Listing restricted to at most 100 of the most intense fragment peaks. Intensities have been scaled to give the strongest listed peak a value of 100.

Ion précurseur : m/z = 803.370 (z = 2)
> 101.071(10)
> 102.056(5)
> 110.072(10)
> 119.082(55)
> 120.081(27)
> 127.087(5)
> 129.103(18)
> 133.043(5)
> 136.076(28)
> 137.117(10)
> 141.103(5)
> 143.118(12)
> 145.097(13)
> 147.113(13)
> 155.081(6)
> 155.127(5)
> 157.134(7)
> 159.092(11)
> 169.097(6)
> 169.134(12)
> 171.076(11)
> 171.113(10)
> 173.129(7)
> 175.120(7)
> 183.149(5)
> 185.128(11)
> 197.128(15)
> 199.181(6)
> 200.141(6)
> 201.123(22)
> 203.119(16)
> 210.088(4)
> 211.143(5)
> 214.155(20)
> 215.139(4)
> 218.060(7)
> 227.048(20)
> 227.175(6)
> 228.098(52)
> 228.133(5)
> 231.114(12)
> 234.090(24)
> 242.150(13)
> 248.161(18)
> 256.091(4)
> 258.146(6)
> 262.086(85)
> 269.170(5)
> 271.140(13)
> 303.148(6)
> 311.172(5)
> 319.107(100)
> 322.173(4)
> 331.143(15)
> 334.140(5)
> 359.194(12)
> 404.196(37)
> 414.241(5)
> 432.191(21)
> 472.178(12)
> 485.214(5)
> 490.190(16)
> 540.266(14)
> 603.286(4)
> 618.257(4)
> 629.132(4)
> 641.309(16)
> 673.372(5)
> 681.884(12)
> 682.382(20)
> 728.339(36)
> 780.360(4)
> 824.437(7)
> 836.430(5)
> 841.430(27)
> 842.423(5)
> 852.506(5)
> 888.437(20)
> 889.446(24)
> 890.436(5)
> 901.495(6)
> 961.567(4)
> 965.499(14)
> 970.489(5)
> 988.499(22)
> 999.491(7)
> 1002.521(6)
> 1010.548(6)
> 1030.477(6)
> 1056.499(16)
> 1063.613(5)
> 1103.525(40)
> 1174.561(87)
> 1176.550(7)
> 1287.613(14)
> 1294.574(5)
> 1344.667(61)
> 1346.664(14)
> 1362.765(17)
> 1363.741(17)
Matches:
  TC[Carbamidomethyl]GIADFLSTYQ[Deamidated]TK | 0.90
Intensity explained: 54%
From protein: Fibrinogen gamma chain (FGG, P02679)
Residues: 48-61
Organism: Homo sapiens
Order taken from the database: T1-C2, Y11-Q12
Fragment assignments: 120.081 (immonium F); 129.103 (y1-H2O); 133.043 (immonium C(cam)); 136.076 (immonium Y); 143.118 (internal-GI-CO); 147.113 (y1); 157.134 (internal-IA-CO); 171.113 (internal-GI); 173.129 (internal-LS-CO); 185.128 (internal-IA); 201.123 (internal-LS); 218.060 (internal-C[Carbamidomethyl]G); 234.090 (a2); 242.150 (internal-GIA); 248.161 (y2); 262.086 (b2); 319.107 (b3); 331.143 (internal-C[Carbamidomethyl]GI); 334.140 (internal-ADF); 359.194 (y3-H2O); 404.196 (a4); 432.191 (b4); 485.214 (b5-H2O); 540.266 (y4); 618.257 (b6); 641.309 (y5); 728.339 (y6); 841.430 (y7); 970.489 (y8-H2O); 988.499 (y8); 1103.525 (y9); 1174.561 (y10); 1344.667 (y12)

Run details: The sample under study is from Homo sapiens. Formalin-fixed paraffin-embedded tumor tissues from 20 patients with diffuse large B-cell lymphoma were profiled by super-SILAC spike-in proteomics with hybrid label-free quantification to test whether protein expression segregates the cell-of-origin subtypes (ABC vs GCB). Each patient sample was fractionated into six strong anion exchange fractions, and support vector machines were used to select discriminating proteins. Fragmented using HCD.